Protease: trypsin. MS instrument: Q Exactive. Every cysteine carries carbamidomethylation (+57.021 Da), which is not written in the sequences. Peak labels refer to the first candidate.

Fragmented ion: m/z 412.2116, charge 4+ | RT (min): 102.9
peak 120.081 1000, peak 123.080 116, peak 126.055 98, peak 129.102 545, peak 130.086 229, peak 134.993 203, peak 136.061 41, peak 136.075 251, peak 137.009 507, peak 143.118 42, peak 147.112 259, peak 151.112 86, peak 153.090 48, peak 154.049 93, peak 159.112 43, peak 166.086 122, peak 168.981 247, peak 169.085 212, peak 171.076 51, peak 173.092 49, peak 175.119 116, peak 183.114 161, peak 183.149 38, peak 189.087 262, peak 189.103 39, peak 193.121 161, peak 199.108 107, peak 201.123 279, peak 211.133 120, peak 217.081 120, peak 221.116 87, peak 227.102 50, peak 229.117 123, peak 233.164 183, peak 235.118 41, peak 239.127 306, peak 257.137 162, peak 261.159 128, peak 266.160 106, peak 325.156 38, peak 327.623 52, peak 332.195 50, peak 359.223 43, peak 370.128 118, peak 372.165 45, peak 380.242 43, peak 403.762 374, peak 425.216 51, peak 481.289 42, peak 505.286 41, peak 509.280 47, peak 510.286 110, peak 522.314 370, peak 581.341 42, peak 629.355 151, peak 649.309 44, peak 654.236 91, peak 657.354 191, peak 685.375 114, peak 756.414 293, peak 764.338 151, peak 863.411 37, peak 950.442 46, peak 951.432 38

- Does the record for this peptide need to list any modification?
  None.

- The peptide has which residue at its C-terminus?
  It is lysine (K).

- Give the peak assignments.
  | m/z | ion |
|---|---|
| 147.112 | y1 +K |
| 425.216 | y3 +FM |
| 649.309 | y5 +SH |
| 325.156 | y5 2+ |
| 764.338 | y6 +D |
| 863.411 | y7 +V |
| 950.442 | y8 +S |
| 229.117 | b2 +ID |
| 129.102 | y1-H2O |
| 130.086 | y1-NH3 |
| 201.123 | a2 |
| 372.165 | int. SHF |
| 120.081 | F immonium |

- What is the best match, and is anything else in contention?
    IDPEKLSVDSHFMK, probability 99%

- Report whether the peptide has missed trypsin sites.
  Cleavage did not occur after K5; the total is 1.

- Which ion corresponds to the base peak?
  m/z 120.081 is F immonium: the immonium ion of phenylalanine.

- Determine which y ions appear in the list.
  y1, y3, y5, y6, y7 and y8.